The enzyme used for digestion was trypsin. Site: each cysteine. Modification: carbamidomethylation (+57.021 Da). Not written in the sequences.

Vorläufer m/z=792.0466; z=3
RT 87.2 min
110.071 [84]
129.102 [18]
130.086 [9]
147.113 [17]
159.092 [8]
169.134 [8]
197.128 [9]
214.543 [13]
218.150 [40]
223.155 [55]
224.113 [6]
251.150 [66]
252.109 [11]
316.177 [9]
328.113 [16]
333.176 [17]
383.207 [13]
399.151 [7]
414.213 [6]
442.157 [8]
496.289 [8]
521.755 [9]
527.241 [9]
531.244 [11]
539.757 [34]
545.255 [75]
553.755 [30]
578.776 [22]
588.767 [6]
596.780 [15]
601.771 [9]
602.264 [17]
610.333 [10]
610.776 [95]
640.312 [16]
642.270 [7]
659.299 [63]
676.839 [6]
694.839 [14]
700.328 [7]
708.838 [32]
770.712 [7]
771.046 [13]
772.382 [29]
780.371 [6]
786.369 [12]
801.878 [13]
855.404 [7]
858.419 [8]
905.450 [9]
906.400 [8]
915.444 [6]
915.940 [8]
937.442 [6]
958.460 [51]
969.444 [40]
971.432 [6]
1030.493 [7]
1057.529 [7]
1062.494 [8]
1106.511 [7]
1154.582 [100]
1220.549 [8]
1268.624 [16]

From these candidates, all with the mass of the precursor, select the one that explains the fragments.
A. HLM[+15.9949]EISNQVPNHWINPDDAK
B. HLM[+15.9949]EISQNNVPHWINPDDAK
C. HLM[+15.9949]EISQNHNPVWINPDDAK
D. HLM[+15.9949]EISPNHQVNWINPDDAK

Choice C, HLM[+15.9949]EISQNHNPVWINPDDAK.

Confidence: 0.99
Ion assignments:
- 147.113: y1
- 218.150: y2
- 333.176: y3
- 545.255: y5
- 659.299: y6
- 772.382: y7
- 958.460: y8
- 1057.529: y9
- 1154.582: y10
- 1268.624: y11
- 1062.494: y18²⁺
- 251.150: b2
- 640.312: b5
- 855.404: b7
- 969.444: b8
- 1106.511: b9
- 553.755: b9²⁺
- 1220.549: b10
- 610.776: b10²⁺
- 708.838: b12²⁺
- 801.878: b13²⁺
- 858.419: b14²⁺
- 915.444: b15²⁺
- 129.102: y1-H2O
- 130.086: y1-NH3
- 527.241: y5-H2O
- 642.270: y6-NH3
- 694.839: y12-NH3²⁺
- 915.940: y16-NH3²⁺
- 1030.493: y18-CH4SO²⁺
- 905.450: b8-CH4SO
- 601.771: b10-H2O²⁺
- 602.264: b10-NH3²⁺
- 700.328: b12-NH3²⁺
- 223.155: a2
- 770.712: prec-CH4SO³⁺
- 786.369: prec-NH3³⁺
- 169.134: internal-PV-CO
- 197.128: internal-PV
- 224.113: internal-NH-CO
- 252.109: internal-NH
- 328.113: internal-PDD
- 383.207: internal-PVW
- 399.151: internal-PDDA
- 414.213: internal-WIN
- 442.157: internal-NPDD
- 496.289: internal-PVWI
- 610.333: internal-PVWIN
- 110.071: immonium H
- 159.092: immonium W
- 771.046: prec-CH4SO³⁺+i